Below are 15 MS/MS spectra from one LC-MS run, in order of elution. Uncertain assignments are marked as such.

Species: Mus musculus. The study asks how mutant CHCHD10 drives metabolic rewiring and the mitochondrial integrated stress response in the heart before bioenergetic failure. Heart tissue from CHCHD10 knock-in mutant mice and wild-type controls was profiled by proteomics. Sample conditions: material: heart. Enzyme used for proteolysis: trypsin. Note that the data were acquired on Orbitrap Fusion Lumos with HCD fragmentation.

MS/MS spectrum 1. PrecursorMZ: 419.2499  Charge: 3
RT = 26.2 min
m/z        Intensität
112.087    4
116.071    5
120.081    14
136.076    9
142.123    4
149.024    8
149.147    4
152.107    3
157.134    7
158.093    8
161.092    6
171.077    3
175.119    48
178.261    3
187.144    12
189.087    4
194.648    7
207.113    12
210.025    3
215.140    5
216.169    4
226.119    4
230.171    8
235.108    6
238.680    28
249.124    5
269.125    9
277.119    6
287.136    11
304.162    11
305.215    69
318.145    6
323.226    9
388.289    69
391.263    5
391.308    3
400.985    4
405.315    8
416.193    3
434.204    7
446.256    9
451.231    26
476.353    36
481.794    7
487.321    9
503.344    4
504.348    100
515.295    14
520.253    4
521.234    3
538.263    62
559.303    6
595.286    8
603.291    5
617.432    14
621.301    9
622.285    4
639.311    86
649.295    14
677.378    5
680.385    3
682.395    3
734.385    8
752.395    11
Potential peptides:
* K[TMTpro]ALTSFER [0.85]
* [TMTpro]-KALTSFER [0.10]
Modifications: a TMTpro tag on K1 | Matched intensity: 69% | Order taken from the database: K1-A2
Assigned peaks, assuming the first: 112.087 = imm. R-NH3, 120.081 = imm. F, 158.093 = y1-NH3, 161.092 = int. TS-CO, 171.077 = int. TS-H2O, 175.119 = y1, 187.144 = int. LT-CO, 189.087 = int. TS, 207.113 = int. SF-CO, 215.140 = int. LT, 226.119 = y3^2, 235.108 = int. SF, 249.124 = int. FE-CO, 277.119 = int. FE, 287.136 = y2-NH3, 304.162 = y2, 305.215 = intact tag, 405.315 = a1, 434.204 = y3-NH3, 451.231 = y3, 476.353 = a2, 487.321 = b2-NH3, 504.348 = b2, 520.253 = y4-H2O, 521.234 = y4-NH3, 538.263 = y4, 617.432 = b3, 621.301 = y5-H2O, 622.285 = y5-NH3, 639.311 = y5, 734.385 = y6-H2O, 752.395 = y6

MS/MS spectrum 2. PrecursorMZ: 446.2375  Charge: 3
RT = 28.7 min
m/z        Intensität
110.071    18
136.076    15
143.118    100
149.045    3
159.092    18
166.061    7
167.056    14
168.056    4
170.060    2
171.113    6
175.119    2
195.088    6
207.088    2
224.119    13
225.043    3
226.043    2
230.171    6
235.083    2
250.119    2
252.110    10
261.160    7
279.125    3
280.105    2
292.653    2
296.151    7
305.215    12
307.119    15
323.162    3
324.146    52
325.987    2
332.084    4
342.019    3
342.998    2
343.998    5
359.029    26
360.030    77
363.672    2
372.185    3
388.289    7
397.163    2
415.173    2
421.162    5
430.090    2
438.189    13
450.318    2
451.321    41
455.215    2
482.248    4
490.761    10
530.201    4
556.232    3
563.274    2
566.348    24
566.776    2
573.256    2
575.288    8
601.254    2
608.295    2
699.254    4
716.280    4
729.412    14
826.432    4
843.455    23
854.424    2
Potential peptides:
* GIWHNYDK[TMTpro] [0.99]
Modifications: a TMTpro tag on K8 | Matched intensity: 60% | Order taken from the database: G1-I2
Assigned peaks: 110.071 = imm. H, 136.076 = imm. Y, 143.118 = a2, 159.092 = imm. W, 171.113 = b2, 252.110 = int. HN, 296.151 = int. WH-CO, 305.215 = intact tag, 324.146 = int. WH, 415.173 = int. HNY, 438.189 = int. WHN, 451.321 = y1, 482.248 = y5-NH3^2, 490.761 = y5^2, 530.201 = int. HNYD, 566.348 = y2, 575.288 = y6-NH3^2, 601.254 = int. WHNY, 608.295 = b5, 729.412 = y3, 826.432 = y4-NH3, 843.455 = y4

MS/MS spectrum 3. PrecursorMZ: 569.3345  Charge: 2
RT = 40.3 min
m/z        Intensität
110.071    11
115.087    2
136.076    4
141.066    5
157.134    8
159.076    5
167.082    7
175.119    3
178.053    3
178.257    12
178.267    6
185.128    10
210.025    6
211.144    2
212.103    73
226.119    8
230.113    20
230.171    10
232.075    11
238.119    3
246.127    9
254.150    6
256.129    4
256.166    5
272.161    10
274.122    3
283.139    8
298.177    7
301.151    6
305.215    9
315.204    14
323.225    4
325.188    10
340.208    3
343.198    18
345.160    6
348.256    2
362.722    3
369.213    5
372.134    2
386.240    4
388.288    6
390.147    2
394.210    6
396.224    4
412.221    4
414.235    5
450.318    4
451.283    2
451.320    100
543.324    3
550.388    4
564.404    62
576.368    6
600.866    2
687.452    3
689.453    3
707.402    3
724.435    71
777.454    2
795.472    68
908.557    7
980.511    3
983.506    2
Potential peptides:
* ASALAC[Carbamidomethyl]LK[TMTpro] [0.99]
Modifications: carbamidomethylation on C6 and a TMTpro tag on K8 | Matched intensity: 76% | Order taken from the database: A1-S2
Assigned peaks: 141.066 = b2-H2O, 157.134 = int. AL-CO, 159.076 = b2, 185.128 = int. AL, 212.103 = b3-H2O, 230.113 = b3, 232.075 = int. AC[Carbamidomethyl], 246.127 = int. C[Carbamidomethyl]L-CO, 254.150 = int. SAL-H2O, 256.166 = int. ALA, 272.161 = int. SAL, 274.122 = int. C[Carbamidomethyl]L, 305.215 = intact tag, 315.204 = a4, 325.188 = b4-H2O, 343.198 = b4, 345.160 = int. LAC[Carbamidomethyl], 386.240 = a5, 396.224 = b5-H2O, 414.235 = b5, 451.320 = y1, 564.404 = y2, 707.402 = y3-NH3, 724.435 = y3, 795.472 = y4, 908.557 = y5

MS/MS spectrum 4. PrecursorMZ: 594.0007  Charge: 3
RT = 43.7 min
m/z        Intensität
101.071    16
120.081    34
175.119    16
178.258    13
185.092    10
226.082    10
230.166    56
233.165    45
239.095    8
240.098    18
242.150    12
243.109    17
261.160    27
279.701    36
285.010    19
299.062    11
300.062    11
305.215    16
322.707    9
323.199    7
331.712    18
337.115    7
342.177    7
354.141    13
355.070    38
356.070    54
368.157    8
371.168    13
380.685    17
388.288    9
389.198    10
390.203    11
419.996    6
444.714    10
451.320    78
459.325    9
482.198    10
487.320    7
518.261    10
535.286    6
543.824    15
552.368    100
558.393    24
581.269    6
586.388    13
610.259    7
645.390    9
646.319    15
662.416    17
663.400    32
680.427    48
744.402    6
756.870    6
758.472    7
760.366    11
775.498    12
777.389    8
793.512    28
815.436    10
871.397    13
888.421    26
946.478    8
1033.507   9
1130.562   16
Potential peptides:
* FLEQQNQVLQTK[TMTpro] [0.99]
Modifications: a TMTpro tag on K12 | Matched intensity: 51% | Order taken from the database: F1-L2
Assigned peaks: 101.071 = imm. Q, 120.081 = imm. F, 233.165 = a2, 242.150 = int. LQ, 243.109 = int. QN, 261.160 = b2, 305.215 = intact tag, 331.712 = y3-H2O^2, 342.177 = int. NQV, 371.168 = int. QQN, 390.203 = b3, 451.320 = y1, 518.261 = b4, 552.368 = y2, 646.319 = b5, 662.416 = y3-H2O, 663.400 = y3-NH3, 680.427 = y3, 760.366 = b6, 775.498 = y4-H2O, 793.512 = y4, 871.397 = b7-NH3, 888.421 = b7

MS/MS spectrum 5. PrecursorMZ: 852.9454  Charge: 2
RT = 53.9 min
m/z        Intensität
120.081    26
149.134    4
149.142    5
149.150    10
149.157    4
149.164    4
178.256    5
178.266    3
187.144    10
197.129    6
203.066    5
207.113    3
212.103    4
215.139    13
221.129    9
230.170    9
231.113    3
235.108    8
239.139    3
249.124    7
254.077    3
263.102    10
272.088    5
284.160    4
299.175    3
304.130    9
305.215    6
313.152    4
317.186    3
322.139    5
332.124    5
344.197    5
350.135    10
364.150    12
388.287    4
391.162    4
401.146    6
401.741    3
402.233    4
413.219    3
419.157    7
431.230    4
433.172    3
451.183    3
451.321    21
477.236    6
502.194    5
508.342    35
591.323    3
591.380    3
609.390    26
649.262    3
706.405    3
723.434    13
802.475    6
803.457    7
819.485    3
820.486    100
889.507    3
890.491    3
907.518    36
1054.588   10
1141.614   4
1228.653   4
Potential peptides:
* LTFDSSFSPNTGK[TMTpro] [0.99]
Modifications: a TMTpro tag on K13 | Matched intensity: 80% | Order taken from the database: L1-T2, F3-D4
Assigned peaks: 120.081 = imm. F, 187.144 = a2, 197.129 = b2-H2O, 203.066 = int. DS, 207.113 = int. SF-CO, 212.103 = int. PN, 215.139 = b2, 221.129 = int. TF-CO, 231.113 = int. TF-H2O, 235.108 = int. SF, 249.124 = int. TF, 263.102 = int. FD, 304.130 = int. SSF-H2O, 305.215 = intact tag, 313.152 = int. PNT, 322.139 = int. SSF, 332.124 = int. FDS-H2O, 344.197 = b3-H2O, 350.135 = int. FDS, 364.150 = int. TFD, 451.183 = int. TFDS, 451.321 = y1, 477.236 = b4, 508.342 = y2, 591.380 = y3-H2O, 609.390 = y3, 706.405 = y4-NH3, 723.434 = y4, 802.475 = y5-H2O, 803.457 = y5-NH3, 820.486 = y5, 889.507 = y6-H2O, 890.491 = y6-NH3, 907.518 = y6, 1054.588 = y7, 1141.614 = y8, 1228.653 = y9

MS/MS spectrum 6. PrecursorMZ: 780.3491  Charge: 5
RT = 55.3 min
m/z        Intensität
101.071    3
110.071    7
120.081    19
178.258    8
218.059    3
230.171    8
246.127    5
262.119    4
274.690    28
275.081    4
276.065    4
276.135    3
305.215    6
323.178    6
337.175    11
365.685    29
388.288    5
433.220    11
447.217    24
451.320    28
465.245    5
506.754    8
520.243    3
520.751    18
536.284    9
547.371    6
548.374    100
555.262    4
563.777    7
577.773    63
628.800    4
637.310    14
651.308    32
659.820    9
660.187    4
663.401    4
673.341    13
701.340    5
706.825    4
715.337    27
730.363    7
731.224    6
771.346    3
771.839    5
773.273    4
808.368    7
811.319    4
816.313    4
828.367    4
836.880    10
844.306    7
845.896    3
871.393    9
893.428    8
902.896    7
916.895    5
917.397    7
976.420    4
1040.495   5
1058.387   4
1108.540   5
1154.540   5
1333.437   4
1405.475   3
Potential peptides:
* [TMTpro]-C[Carbamidomethyl]AHGYFNFQEGGC[Carbamidomethyl]IAC[Carbamidomethyl]DC[Carbamidomethyl]SHLGNNC[Carbamidomethyl]DPK[TMTpro] as its M+1 isotope [0.99]
Modifications: a TMTpro tag on the N-terminus, carbamidomethylation on C1, carbamidomethylation on C13, carbamidomethylation on C16, carbamidomethylation on C18, carbamidomethylation on C25 and a TMTpro tag on K28 | Matched intensity: 76% | Order taken from the database: E10-G11, A15-L21, G22-C25
Assigned peaks: 101.071 = imm. Q, 110.071 = imm. H, 120.081 = imm. F, 218.059 = int. GC[Carbamidomethyl], 262.119 = int. FN, 274.690 = y2^2, 275.081 = int. NC[Carbamidomethyl], 276.065 = int. C[Carbamidomethyl]D, 276.135 = int. FQ, 305.215 = intact tag, 337.175 = b3^2, 365.685 = b4^2, 447.217 = b5^2, 451.320 = y1, 465.245 = b1, 520.751 = b6^2, 536.284 = b2, 548.374 = y2, 577.773 = b7^2, 651.308 = b8^2, 663.401 = y3, 673.341 = b3, 706.825 = b9-NH3^2, 715.337 = b9^2, 730.363 = b4, 771.346 = b10-NH3^2, 808.368 = b11^2, 828.367 = b12-NH3^2, 836.880 = b12^2, 893.428 = b5, 916.895 = b13^2, 917.397 = b13^2 isotope, 976.420 = y14^2, 1040.495 = b6, 1108.540 = y7, 1154.540 = b7

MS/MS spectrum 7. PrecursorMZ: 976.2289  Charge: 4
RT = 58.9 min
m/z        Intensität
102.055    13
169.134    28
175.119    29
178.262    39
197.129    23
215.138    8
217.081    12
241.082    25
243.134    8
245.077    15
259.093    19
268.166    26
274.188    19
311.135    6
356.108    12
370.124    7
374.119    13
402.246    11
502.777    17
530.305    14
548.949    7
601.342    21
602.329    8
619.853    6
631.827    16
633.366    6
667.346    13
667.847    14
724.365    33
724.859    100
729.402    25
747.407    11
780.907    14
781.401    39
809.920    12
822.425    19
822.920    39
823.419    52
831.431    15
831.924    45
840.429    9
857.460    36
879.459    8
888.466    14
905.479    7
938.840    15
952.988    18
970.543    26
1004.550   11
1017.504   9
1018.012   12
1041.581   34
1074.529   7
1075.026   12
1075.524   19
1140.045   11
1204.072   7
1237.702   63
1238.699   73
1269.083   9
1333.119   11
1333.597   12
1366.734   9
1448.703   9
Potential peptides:
* [TMTpro]-RGN[Deamidated]NSAVGSNADLTIEEDEEEEPVALQQAQQVR [0.85]
* [TMTpro]-RGNN[Deamidated]SAVGSNADLTIEEDEEEEPVALQQAQQVR [0.10]
Modifications: a TMTpro tag on the N-terminus and deamidation on N3 | Matched intensity: 83% | Order taken from the database: R1-N3, S5-A6, G8-N10, P23-V24
Assigned peaks, assuming the first: 102.055 = imm. E, 169.134 = int. PV-CO, 175.119 = y1, 197.129 = int. PV, 215.138 = int. LT, 217.081 = int. ED-CO, 241.082 = int. EE-H2O, 243.134 = int. IE, 245.077 = int. ED, 259.093 = int. EE, 268.166 = int. PVA, 274.188 = y2, 356.108 = int. EED-H2O, 374.119 = int. EED, 402.246 = y3, 502.777 = b7^2, 530.305 = y4, 601.342 = y5, 631.827 = b10^2, 633.366 = b3, 667.346 = b11^2, 667.847 = b11^2 isotope, 724.859 = b12^2, 729.402 = y6, 747.407 = b4, 781.401 = b13^2, 822.920 = b14-H2O^2, 823.419 = b14-NH3^2, 831.924 = b14^2, 840.429 = y7-NH3, 857.460 = y7, 879.459 = b15-H2O^2, 888.466 = b15^2, 905.479 = b6, 952.988 = b16^2, 970.543 = y8, 1004.550 = b7, 1017.504 = b17^2, 1018.012 = b17^2 isotope, 1041.581 = y9, 1075.026 = b18^2, 1075.524 = b18^2 isotope, 1204.072 = b20^2, 1237.702 = y11, 1238.699 = y11 isotope, 1333.119 = b22^2, 1366.734 = y12, 1448.703 = b12

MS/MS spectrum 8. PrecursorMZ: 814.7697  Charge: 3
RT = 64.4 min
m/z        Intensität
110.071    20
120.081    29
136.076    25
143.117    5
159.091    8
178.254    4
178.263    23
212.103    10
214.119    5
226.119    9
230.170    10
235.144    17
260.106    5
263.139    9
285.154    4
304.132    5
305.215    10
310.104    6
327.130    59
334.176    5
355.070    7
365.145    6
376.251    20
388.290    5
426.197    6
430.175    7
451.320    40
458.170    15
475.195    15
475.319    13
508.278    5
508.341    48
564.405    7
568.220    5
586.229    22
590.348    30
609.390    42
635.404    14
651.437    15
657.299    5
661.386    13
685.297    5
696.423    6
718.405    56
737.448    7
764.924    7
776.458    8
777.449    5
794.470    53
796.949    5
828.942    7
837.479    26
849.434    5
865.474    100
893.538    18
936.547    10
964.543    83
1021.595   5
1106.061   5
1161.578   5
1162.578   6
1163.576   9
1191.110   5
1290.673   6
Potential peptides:
* [TMTpro]-AVDAGFVPNDMQVGQTGK[TMTpro] [0.99]
Modifications: a TMTpro tag on the N-terminus and a TMTpro tag on K18 | Matched intensity: 71% | Order taken from the database: P8-D10
Assigned peaks: 120.081 = imm. F, 212.103 = int. PN, 260.106 = int. MQ, 285.154 = int. QVG, 305.215 = intact tag, 327.130 = int. PND, 376.251 = b1, 426.197 = int. VPND, 451.320 = y1, 458.170 = int. PNDM, 475.319 = b2, 508.341 = y2, 586.229 = int. PNDMQ, 590.348 = b3, 609.390 = y3, 661.386 = b4, 685.297 = int. PNDMQV, 718.405 = b5, 737.448 = y4, 776.458 = y5-H2O, 777.449 = y5-NH3, 794.470 = y5, 837.479 = a6, 865.474 = b6, 893.538 = y6, 936.547 = a7, 964.543 = b7, 1021.595 = y7, 1290.673 = b10

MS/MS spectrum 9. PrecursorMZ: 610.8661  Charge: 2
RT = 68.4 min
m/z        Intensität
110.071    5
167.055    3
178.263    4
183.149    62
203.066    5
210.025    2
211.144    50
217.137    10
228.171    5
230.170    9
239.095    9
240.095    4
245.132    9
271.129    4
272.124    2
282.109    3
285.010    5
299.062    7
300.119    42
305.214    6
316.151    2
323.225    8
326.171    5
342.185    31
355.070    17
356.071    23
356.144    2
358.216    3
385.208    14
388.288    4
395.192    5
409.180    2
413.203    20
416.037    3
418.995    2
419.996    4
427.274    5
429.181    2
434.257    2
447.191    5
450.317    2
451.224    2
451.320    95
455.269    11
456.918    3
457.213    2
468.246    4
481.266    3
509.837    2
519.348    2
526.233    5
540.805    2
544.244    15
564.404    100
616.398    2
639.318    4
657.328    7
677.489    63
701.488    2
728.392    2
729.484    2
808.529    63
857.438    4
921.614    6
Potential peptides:
* SDPIMLLK[TMTpro] [0.99]
Modifications: a TMTpro tag on K8 | Matched intensity: 79% | Order taken from the database: S1-D2
Assigned peaks: 183.149 = int. PI-CO, 203.066 = b2, 211.144 = int. PI, 217.137 = int. IM-CO, 245.132 = int. IM, 272.124 = a3, 282.109 = b3-H2O, 300.119 = b3, 305.214 = intact tag, 326.171 = int. DPI, 342.185 = int. PIM, 358.216 = int. IML, 385.208 = a4, 395.192 = b4-H2O, 413.203 = b4, 451.320 = y1, 455.269 = int. PIML, 457.213 = int. DPIM, 509.837 = y6^2, 526.233 = b5-H2O, 544.244 = b5, 564.404 = y2, 639.318 = b6-H2O, 657.328 = b6, 677.489 = y3, 808.529 = y4, 921.614 = y5

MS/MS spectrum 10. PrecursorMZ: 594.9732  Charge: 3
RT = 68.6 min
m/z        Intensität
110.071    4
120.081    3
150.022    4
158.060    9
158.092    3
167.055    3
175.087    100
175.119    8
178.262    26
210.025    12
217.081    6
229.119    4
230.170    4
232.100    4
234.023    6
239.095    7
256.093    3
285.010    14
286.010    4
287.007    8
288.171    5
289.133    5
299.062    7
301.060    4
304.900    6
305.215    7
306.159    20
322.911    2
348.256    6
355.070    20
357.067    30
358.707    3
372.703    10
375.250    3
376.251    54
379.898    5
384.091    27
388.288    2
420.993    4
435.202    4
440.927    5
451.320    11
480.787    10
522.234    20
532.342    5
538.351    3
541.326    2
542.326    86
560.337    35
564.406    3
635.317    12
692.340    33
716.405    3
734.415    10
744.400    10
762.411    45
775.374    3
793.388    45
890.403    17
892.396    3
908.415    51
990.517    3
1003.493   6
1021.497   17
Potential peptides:
* [TMTpro]-APSW[Oxidation]IDTGLSEMR [0.90]
Modifications: a TMTpro tag on the N-terminus and oxidation on W4 | Matched intensity: 58% | Order taken from the database: P2-S3
Assigned peaks: 158.092 = y1-NH3, 175.119 = y1, 217.081 = int. DT, 229.119 = int. ID, 289.133 = y2-NH3, 305.215 = intact tag, 306.159 = y2, 348.256 = a1, 376.251 = b1, 435.202 = y3, 522.234 = y4, 532.342 = a3, 542.326 = b3-H2O, 560.337 = b3, 635.317 = y5, 692.340 = y6, 734.415 = a4, 744.400 = b4-H2O, 762.411 = b4, 775.374 = y7-H2O, 793.388 = y7, 890.403 = y8-H2O, 908.415 = y8, 990.517 = b6, 1003.493 = y9-H2O, 1021.497 = y9

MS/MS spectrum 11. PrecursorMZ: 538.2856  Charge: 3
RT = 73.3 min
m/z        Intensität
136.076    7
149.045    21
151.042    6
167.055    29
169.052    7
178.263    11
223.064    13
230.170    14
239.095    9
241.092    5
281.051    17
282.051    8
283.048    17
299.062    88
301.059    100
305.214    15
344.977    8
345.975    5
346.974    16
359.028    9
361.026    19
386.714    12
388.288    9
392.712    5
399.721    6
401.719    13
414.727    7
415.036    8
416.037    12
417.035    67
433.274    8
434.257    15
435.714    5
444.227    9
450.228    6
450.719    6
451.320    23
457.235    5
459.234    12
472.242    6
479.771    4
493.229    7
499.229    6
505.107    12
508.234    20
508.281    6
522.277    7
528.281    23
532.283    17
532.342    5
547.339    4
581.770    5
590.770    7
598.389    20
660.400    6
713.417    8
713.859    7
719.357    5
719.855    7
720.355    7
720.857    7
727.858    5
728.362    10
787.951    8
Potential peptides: no reliable match

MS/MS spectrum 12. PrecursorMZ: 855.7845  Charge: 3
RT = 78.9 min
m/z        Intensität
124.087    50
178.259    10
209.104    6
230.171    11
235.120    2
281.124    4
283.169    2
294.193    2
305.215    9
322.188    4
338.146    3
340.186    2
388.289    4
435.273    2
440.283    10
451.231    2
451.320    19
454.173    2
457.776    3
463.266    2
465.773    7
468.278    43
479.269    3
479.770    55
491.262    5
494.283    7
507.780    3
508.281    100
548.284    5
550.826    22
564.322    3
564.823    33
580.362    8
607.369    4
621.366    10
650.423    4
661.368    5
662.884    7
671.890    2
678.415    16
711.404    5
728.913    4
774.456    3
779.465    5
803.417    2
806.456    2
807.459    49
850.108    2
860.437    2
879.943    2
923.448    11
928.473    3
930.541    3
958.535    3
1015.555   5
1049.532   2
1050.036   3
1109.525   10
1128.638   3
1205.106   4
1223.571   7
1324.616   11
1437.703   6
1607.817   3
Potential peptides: none found

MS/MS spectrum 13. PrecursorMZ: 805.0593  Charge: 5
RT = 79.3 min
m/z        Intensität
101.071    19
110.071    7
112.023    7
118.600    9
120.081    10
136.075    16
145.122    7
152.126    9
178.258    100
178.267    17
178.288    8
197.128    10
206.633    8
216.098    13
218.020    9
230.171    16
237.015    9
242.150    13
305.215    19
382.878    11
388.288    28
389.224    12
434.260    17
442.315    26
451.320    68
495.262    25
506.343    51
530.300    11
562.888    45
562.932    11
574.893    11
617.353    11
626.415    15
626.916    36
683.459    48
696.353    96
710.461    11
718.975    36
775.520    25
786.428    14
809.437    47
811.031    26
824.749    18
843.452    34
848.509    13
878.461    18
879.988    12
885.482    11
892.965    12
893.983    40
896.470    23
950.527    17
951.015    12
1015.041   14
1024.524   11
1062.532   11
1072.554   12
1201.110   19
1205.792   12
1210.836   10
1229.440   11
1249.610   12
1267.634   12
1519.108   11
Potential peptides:
* [TMTpro]-EFDISQQN[Deamidated]SK[TMTpro]IEDEQALALQLQK[TMTpro]K[TMTpro] [0.80]
* [TMTpro]-EFDISQQ[Deamidated]NSK[TMTpro]IEDEQALALQLQK[TMTpro]K[TMTpro] [0.20]
Assigned peaks, assuming the first: 101.071 = imm. Q, 120.081 = imm. F, 216.098 = int. SQ, 242.150 = int. LQ, 305.215 = intact tag, 434.260 = b1, 442.315 = y2^2, 451.320 = y1, 506.343 = y3^2, 562.888 = y4^2, 626.916 = y5^2, 683.459 = y6^2, 696.353 = b3, 710.461 = y7-NH3^2, 718.975 = y7^2, 775.520 = y8^2, 809.437 = b4, 811.031 = y9^2, 878.461 = b5-H2O, 893.983 = b10^2, 896.470 = b5, 950.527 = b11^2, 1015.041 = b12^2, 1024.524 = b6, 1072.554 = b13^2, 1201.110 = b15^2, 1249.610 = b8-H2O

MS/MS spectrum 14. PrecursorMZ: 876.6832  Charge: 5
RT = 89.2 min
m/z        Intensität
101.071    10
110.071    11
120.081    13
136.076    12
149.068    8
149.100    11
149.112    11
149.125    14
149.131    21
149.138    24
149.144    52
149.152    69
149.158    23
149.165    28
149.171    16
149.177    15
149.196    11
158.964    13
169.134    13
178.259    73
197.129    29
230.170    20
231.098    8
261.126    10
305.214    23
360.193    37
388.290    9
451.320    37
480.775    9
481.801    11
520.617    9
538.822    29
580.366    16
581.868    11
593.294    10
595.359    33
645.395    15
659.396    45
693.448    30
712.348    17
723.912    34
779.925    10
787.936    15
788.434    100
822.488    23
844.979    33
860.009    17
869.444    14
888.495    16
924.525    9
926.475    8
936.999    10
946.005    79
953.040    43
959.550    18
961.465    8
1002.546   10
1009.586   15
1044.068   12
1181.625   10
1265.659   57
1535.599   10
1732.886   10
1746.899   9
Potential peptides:
* [TMTpro]-E[Dehydrated]NK[TMTpro]NLQEEISDLTEQLGEGGK[TMTpro]NVHELEK[TMTpro] [0.85]
Modifications: a TMTpro tag on the N-terminus, dehydration on E1, a TMTpro tag on K3, a TMTpro tag on K21 and a TMTpro tag on K28 | Matched intensity: 49% | Order taken from the database: E1-K3, T13-Q15, G19-V23
Assigned peaks: 101.071 = imm. Q, 110.071 = imm. H, 231.098 = int. TE, 305.214 = intact tag, 451.320 = y1, 481.801 = b3^2, 538.822 = b4^2, 580.366 = y2, 595.359 = b5^2, 659.396 = b6^2, 693.448 = y3, 723.912 = b7^2, 779.925 = b8-NH3^2, 788.434 = b8^2, 822.488 = y4, 844.979 = b9^2, 860.009 = y10^2, 888.495 = b10^2, 924.525 = y11^2, 936.999 = b11-H2O^2, 946.005 = b11^2, 953.040 = y12^2, 959.550 = y5, 1002.546 = b12^2, 1009.586 = y13^2, 1044.068 = b13-H2O^2, 1181.625 = b15^2

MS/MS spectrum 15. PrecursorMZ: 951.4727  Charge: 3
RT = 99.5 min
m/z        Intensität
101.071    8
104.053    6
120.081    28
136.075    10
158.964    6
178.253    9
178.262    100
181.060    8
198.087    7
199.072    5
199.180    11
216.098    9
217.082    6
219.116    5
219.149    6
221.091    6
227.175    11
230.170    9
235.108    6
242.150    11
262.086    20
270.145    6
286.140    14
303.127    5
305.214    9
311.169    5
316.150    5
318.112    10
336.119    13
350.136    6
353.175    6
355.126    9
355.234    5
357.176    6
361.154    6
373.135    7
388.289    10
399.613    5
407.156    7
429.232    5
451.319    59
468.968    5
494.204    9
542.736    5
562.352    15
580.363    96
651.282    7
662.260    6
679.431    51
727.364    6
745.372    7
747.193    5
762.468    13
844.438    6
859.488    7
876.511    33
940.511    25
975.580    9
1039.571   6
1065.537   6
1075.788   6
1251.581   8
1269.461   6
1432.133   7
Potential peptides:
* ILQSSSEVGYDAMLGDFVNM[Oxidation]VEK[TMTpro] [0.90]
Modifications: oxidation on M20 and a TMTpro tag on K23 | Matched intensity: 65% | Order taken from the database: S4-E7, G9-F17, N19-M20
Assigned peaks: 101.071 = imm. Q, 104.053 = imm. M, 120.081 = imm. F, 136.075 = imm. Y, 198.087 = int. QS-H2O, 199.072 = int. SE-H2O, 199.180 = a2, 216.098 = int. QS, 217.082 = int. SE, 221.091 = int. GY, 227.175 = b2, 242.150 = int. LQ, 262.086 = int. NM[Oxidation], 286.140 = int. EVG, 305.214 = intact tag, 316.150 = int. SEV, 318.112 = int. DAM, 336.119 = int. GYD, 350.136 = int. YDA, 355.234 = b3, 361.154 = int. VNM[Oxidation], 407.156 = int. GYDA, 451.319 = y1, 562.352 = y2-H2O, 580.363 = y2, 679.431 = y3, 727.364 = b7-H2O, 745.372 = b7, 762.468 = y4-CH4SO, 844.438 = b8, 876.511 = y5-CH4SO, 940.511 = y5, 975.580 = y6-CH4SO, 1039.571 = y6